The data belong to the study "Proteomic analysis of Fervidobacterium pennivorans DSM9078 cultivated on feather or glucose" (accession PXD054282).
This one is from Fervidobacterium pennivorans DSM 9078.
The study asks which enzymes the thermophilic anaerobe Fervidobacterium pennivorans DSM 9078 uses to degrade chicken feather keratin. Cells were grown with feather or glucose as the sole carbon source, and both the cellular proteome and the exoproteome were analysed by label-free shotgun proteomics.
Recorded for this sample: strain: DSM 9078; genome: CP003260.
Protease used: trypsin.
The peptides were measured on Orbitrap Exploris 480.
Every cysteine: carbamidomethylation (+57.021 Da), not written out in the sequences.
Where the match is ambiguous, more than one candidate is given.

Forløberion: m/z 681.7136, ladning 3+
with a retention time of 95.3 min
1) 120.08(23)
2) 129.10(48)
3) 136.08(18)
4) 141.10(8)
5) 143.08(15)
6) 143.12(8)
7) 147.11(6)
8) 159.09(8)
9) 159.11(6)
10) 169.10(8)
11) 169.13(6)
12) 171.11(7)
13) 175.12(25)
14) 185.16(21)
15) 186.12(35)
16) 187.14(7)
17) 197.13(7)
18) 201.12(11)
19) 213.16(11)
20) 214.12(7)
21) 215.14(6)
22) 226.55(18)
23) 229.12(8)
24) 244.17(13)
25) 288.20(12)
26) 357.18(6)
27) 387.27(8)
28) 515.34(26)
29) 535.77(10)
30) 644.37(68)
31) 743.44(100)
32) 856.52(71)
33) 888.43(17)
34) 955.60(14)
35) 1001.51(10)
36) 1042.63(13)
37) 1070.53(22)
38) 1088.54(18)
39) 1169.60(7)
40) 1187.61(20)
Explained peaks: [(175.12, "y1 +R"), (288.20, "y2 +I"), (387.27, "y3 +V"), (515.34, "y4 +Q"), (644.37, "y5 +E"), (743.44, "y6 +V"), (856.52, "y7 +I"), (955.60, "y8 +V"), (1042.63, "y9 +S"), (143.08, "b2 +AA"), (888.43, "b9"), (1001.51, "b10 +L"), (1088.54, "b11 +S"), (1187.61, "b12 +V"), (1070.53, "b11-H2O"), (535.77, "b11-H2O^2+"), (1169.60, "b12-H2O"), (185.16, "int. VI-CO"), (186.12, "int. KG"), (187.14, "int. TL-CO"), (197.13, "int. TL-H2O"), (201.12, "int. LS"), (213.16, "int. VI"), (215.14, "int. TL"), (229.12, "int. VE"), (357.18, "int. VEQ")]
Possible sequences:
1. AAGCTLKGELSVIVEQVIR (0.99)
Modifications: only the fixed ones
Precursor mass error: -0.2 ppm
Share of listed intensity explained: 76%
Cleavages seen: 11 of 18
Source protein: Exopolyphosphatase-like enzyme (Ferpe_0786, H9UBL0)
Position in protein: 297-315